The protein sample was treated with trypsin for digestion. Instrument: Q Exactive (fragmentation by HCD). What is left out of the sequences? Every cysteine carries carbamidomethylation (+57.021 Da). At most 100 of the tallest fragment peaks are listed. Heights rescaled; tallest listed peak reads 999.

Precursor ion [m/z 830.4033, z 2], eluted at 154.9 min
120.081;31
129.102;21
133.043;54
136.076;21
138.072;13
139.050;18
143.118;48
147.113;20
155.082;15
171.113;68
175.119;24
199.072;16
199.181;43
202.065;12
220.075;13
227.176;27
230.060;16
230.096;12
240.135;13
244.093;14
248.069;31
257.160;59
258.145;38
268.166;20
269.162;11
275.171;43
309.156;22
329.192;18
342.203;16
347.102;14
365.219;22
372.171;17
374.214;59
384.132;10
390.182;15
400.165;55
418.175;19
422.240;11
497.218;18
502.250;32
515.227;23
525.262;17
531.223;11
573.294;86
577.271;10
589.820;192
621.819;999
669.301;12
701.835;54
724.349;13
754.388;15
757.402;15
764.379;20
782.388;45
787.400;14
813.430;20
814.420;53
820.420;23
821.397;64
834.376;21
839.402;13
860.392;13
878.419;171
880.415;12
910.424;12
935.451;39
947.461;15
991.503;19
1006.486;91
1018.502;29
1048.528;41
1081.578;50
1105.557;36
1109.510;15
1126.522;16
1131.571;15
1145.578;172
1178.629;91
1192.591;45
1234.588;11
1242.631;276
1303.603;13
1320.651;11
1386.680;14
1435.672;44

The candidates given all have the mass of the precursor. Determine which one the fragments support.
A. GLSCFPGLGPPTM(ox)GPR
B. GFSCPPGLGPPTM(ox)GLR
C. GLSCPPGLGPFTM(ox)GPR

Answer: C
Matched b and y ion counts: 9 for A, 2 for B and 20 for C.

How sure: 99%
Fragment annotation:
| m/z | ion |
|---|---|
| 621.82 | y12++ |
| 1242.63 | y12 |
| 589.82 | y12-CH4SO++ |
| 1145.58 | y11 |
| 878.42 | y8 |
| 1178.63 | y12-CH4SO |
| 573.29 | y11++ |
| 171.11 | b2 |
| 821.40 | y7 |
| 400.17 | b4-H2O |
| 701.84 | y13++ |
| 133.04 | immonium C(cam) |
| 814.42 | y8-CH4SO |
| 1081.58 | y11-CH4SO |
| 143.12 | a2 |
| 782.39 | b8 |
| 1048.53 | y10 |
| 258.15 | b3 |
| 120.08 | immonium F |
| 248.07 | int SC |
| 175.12 | y1 |
| 515.23 | b5 |
| 365.22 | int PPGL |
| 268.17 | int PGL |
| 764.38 | b8-H2O |
| 418.18 | b4 |
| 991.50 | y9 |
| 329.19 | y3 |
| 497.22 | b5-H2O |
| 230.06 | int SC-H2O |
| 754.39 | a8 |
| 757.40 | y7-CH4SO |
| 155.08 | int PG |
| 390.18 | a4 |
| 839.40 | b9 |
| 724.35 | y6 |
| 220.08 | int SC-CO |
| 240.14 | b3-H2O |
| 669.30 | b7 |
| 422.24 | int PPGLG |
| 577.27 | y5 |